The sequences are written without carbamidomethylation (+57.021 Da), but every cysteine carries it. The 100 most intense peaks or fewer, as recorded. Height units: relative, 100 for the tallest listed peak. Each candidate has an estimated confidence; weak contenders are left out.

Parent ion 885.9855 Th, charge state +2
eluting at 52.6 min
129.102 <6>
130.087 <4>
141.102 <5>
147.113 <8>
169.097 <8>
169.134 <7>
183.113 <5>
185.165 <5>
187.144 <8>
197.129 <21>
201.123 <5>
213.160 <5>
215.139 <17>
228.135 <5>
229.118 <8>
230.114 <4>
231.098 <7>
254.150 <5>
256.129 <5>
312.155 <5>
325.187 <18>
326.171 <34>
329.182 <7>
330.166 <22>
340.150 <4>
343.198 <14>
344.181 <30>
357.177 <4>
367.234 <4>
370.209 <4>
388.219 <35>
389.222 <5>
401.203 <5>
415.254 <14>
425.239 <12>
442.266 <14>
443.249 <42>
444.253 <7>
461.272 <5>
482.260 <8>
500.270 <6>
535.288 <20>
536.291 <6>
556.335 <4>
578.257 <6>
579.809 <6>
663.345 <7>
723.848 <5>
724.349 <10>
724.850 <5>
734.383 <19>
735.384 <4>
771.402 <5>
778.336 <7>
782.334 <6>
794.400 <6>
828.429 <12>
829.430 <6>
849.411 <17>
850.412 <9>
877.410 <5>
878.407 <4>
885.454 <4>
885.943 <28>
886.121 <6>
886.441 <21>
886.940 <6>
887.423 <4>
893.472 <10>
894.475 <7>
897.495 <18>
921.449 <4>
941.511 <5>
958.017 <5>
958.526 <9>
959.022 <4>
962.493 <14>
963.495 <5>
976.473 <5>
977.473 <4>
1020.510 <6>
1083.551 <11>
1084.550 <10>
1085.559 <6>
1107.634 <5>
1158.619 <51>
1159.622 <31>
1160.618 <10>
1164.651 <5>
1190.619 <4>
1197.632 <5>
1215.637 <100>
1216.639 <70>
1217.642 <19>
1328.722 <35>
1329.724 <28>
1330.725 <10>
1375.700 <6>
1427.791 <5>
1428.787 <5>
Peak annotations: 1215.637 -> y_12 | 1216.639 -> y_12 13C | 1158.619 -> y_11 | 443.249 -> b_4 | 1328.722 -> y_13 | 388.219 -> y_4 | 326.171 -> b_3-H2O | 1159.622 -> y_11 13C | 344.181 -> b_3 | 1329.724 -> y_13 13C | 330.166 -> int TQ[+0.9840]V | 197.129 -> b_2-H2O | 535.288 -> y_5 | 734.383 -> y_7 | 1217.642 -> y_12 13C2 | 215.139 -> b_2 | 849.411 -> y_8 | 415.254 -> a_4 | 962.493 -> y_9 | 425.239 -> b_4-H2O | 1330.725 -> y_13 13C2 | 1160.618 -> y_11 13C2 | 850.412 -> y_8 13C | 147.113 -> y_1 | 229.118 -> int Q[+0.9840]V | 187.144 -> a_2 | 231.098 -> int TQ[+0.9840] | 663.345 -> y_6 | 444.253 -> b_4 13C | 536.291 -> y_5 13C | 579.809 -> y_11^2+ | 129.102 -> y_1-H2O | 185.165 -> int VI-CO | 201.123 -> int Q[+0.9840]V-CO | 963.495 -> y_9 13C | 389.222 -> y_4 13C | 312.155 -> int TQ[+0.9840]V-H2O | 1427.791 -> y_14 | 1197.632 -> y_12-H2O | 1428.787 -> y_14 13C | 254.150 -> int GPV | 213.160 -> int VI | 130.087 -> y_1-NH3 | 556.335 -> b_5 | 370.209 -> y_4-H2O | 367.234 -> int VIGP | 735.384 -> y_7 13C
Possible peptides:
  ITQ[+0.9840]VIGPVIDAQFPSGK	confident
PTMs: deamidation on Q3; Formula: C81H131N19O25; Calculated monoisotopic mass: 1769.9564 Da; Precursor mass error: +0.1 ppm; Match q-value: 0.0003; Organism: Synechocystis sp.; Observed mass: 1769.956 Da; Residues the ladder does not order: I1-T2, P7-V8, P14-G16

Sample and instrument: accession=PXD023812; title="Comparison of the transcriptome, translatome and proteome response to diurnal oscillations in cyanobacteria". Material from Synechocystis sp. PCC 6803 substr. GT-I was analysed. The sample: strain: PCC 6803 substrain GT-I; material: cells; medium: BG-11; setting: turbidostat photobioreactor, artificial day-night light regime, 7% CO2. Proteolytic enzyme: trypsin. Which instrument and fragmentation? Q Exactive HF and HCD.